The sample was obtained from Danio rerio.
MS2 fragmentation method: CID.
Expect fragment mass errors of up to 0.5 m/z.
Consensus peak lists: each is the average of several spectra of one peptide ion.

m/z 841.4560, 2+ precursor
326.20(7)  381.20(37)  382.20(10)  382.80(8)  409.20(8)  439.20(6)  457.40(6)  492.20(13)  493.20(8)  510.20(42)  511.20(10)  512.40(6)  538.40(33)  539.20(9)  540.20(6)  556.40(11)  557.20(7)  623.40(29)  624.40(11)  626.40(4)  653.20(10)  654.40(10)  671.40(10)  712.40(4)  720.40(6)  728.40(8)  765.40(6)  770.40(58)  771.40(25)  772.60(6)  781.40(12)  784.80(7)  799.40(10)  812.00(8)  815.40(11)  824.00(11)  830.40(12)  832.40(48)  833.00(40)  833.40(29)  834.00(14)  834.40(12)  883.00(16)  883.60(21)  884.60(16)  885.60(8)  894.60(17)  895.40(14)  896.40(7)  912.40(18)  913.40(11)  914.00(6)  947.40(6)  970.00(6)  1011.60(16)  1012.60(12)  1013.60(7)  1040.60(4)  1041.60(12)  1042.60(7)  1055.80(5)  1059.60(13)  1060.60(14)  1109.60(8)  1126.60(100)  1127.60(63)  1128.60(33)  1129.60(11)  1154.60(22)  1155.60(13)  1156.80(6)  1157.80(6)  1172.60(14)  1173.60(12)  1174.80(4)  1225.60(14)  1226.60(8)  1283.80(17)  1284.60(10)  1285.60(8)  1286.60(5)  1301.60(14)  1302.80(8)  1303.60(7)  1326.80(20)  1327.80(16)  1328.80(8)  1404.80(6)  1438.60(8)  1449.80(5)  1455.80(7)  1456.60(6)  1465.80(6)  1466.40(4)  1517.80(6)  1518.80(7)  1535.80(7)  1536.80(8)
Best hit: LLETVDQLFLEYAK (confidence 99%)
Molecular formula: C79H124N16O24; Monoisotopic mass: 1680.8974 Da; Order not shown by the fragments: Y12-A13
Assigned peaks:
381.20 y3
510.20 y4
623.40 y5
770.40 y6
883.60 y7
1011.60 y8
1126.60 y9
1225.60 y10
1326.80 y11
1455.80 y12
728.40 y12++
457.40 b4
556.40 b5
671.40 b6
799.40 b7
912.40 b8
1059.60 b9
1172.60 b10
1301.60 b11
1535.80 b13
492.20 y4-H2O
1109.60 y9-NH3
439.20 b4-H2O
538.40 b5-H2O
653.20 b6-H2O
781.40 b7-H2O
894.60 b8-H2O
1041.60 b9-H2O
1154.60 b10-H2O
1283.80 b11-H2O
1517.80 b13-H2O
1518.80 b13-NH3
832.40 p-H2O++
382.20 y3 iso1
511.20 y4 iso1
624.40 y5 iso1
771.40 y6 iso1
913.40 b8 iso1
1012.60 y8 iso1
1127.60 y9 iso1
1173.60 b10 iso1
1226.60 y10 iso1
1327.80 y11 iso1
1536.80 b13 iso1